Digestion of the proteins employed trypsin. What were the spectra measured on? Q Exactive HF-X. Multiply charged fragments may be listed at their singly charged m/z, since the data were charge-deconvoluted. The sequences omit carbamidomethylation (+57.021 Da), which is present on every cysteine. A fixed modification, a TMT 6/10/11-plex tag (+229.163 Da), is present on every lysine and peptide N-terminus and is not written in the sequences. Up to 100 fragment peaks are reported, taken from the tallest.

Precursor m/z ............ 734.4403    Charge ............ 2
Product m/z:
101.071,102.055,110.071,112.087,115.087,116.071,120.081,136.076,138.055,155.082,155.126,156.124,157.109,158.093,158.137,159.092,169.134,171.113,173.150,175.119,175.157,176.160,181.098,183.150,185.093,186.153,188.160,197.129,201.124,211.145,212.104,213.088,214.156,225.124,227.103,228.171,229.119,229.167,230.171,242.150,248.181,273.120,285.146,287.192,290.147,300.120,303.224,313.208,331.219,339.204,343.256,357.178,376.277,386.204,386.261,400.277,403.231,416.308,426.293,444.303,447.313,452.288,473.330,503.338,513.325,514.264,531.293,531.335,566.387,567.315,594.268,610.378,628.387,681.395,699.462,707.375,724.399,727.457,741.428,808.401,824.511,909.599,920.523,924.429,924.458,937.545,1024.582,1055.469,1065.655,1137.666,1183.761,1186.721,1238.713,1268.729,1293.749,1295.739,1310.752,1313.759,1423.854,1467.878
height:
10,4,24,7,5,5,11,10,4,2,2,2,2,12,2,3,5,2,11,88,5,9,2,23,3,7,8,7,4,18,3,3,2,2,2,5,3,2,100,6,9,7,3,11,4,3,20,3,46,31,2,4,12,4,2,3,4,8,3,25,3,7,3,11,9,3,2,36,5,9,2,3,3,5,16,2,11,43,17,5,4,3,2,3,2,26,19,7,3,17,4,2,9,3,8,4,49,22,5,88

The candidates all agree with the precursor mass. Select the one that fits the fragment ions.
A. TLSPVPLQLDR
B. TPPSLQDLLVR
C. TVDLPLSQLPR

A; TLSPVPLQLDR.

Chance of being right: 0.99
Ions assigned:
imm. Q 101.07
imm. R-NH3 112.09
y1-H2O 157.11
y1-NH3 158.09
y1 175.12
whole tag 230.17
y2-NH3 273.12
y2 290.15
a1 303.22
b1 331.22
internal PLQ 339.20
internal QLD 357.18
y3-NH3 386.20
y3 403.23
a2 416.31
b2-H2O 426.29
b2 444.30
internal PLQL 452.29
a3 503.34
b3-H2O 513.33
y4-NH3 514.26
y4 531.29
b3 531.34
internal PLQLD 567.32
b4-H2O 610.38
b4 628.39
a5 699.46
y6-NH3 724.40
b5 727.46
y6 741.43
b6 824.51
y8-NH3 920.52
y8 937.55
y9 1024.58
b8 1065.66
y10 1137.67
p 1467.88